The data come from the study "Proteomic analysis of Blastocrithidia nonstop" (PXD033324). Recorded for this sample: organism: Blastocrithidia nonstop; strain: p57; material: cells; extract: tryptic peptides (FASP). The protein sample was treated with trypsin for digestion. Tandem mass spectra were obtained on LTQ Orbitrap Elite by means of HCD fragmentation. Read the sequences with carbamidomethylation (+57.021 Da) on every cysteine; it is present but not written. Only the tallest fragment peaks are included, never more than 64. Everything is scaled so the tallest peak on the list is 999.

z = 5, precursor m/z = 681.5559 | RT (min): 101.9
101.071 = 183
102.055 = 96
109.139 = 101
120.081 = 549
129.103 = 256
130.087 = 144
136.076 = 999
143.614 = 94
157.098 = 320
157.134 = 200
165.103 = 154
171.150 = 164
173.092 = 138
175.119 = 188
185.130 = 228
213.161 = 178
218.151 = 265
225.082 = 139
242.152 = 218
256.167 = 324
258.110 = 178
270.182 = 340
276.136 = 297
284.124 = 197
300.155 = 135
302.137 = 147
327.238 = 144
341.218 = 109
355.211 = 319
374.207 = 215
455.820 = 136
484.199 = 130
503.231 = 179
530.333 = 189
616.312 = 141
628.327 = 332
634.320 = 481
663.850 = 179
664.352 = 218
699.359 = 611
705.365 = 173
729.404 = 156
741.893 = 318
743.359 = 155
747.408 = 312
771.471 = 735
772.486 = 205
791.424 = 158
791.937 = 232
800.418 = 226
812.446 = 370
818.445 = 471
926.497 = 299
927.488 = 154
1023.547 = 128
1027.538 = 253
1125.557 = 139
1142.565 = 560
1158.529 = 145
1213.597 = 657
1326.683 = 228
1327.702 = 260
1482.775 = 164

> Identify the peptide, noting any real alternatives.
1) FQSSAILAIQEATEAYVVGVLADTNLACIHAK (confident, 99%)

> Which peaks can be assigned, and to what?
101.071 -> imm. Q, 102.055 -> imm. E, 120.081 -> imm. F, 129.103 -> y1-H2O, 130.087 -> y1-NH3, 136.076 -> imm. Y, 157.098 -> internal VG, 157.134 -> internal AI-CO, 173.092 -> internal AT, 185.130 -> internal AI, 213.161 -> internal VL, 218.151 -> y2, 242.152 -> internal IQ, 256.167 -> internal VVG, 258.110 -> internal QE, 270.182 -> internal GVL, 276.136 -> b2, 284.124 -> internal EAT-H2O, 300.155 -> internal LAD, 302.137 -> internal EAT, 341.218 -> internal GVLA, 355.211 -> y3, 503.231 -> b5-H2O, 616.312 -> b6-H2O, 628.327 -> y5, 634.320 -> b6, 663.850 -> y12^2, 664.352 -> y12^2 iso1, 699.359 -> y6, 729.404 -> b7-H2O, 741.893 -> y14^2, 747.408 -> b7, 791.424 -> y15^2, 812.446 -> y7, 818.445 -> b8, 926.497 -> y8, 1027.538 -> y9, 1125.557 -> y10-NH3, 1142.565 -> y10, 1213.597 -> y11, 1326.683 -> y12, 1482.775 -> y14

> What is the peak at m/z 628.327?
The peak at m/z 628.327 is assigned to y5, which represents the last 5 residues (CIHAK), charge 1+.

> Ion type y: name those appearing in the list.
y2, y3, y5, y6, y7, y8, y9, y10, y11, y12, y14 and y15.

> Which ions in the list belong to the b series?
b2, b6, b7 and b8.